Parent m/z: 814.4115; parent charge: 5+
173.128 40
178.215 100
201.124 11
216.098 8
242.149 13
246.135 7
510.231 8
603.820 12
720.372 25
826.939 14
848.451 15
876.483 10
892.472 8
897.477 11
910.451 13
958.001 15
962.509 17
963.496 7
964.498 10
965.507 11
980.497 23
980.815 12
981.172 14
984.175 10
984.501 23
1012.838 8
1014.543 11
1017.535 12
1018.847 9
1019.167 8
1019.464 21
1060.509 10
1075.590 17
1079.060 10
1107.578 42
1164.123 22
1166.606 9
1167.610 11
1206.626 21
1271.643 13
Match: YRQENQEAVGGFFSQIGELYVVHHLWAYKDLQSR, high, 90%
Modified residues: none | Monoisotopic mass: 4067.0078 Da | Precursor error: +3.3 ppm | Matched intensity: 36% | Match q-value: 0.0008 | Protein match: Protein NipSnap homolog 1 (NIPSNAP1, Q9BPW8) | Location: 210-243 | Order not shown by the fragments: Y1-A8, G10-F13, S14-Q15, V22-L25, A27-R34
Fragment matches:
510.231: b8 2+
826.939: y13 2+
876.483: y14 2+
958.001: y15 2+
962.509: y8-H2O
963.496: y8-NH3
980.497: y8
984.175: y25 3+
1014.543: y16 2+
1019.464: b8
1079.060: y17 2+
1107.578: y18 2+
1164.123: y19 2+
1166.606: y9
1167.610: y9 13C
1271.643: y21 2+

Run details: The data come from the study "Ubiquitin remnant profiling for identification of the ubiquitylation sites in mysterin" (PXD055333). Derived from Homo sapiens. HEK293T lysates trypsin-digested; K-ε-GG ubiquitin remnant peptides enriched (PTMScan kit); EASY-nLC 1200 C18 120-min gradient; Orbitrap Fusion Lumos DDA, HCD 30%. The sample: strain: HEK293T; material: cells; genotype: mysterin RING finger and RZ finger mutant (H4014N/H4509A) overexpression; extract: K-ε-GG ubiquitin remnant peptide enrichment. Digestion: trypsin. The measurements used Orbitrap Fusion Lumos as the mass spectrometer and HCD for fragmentation.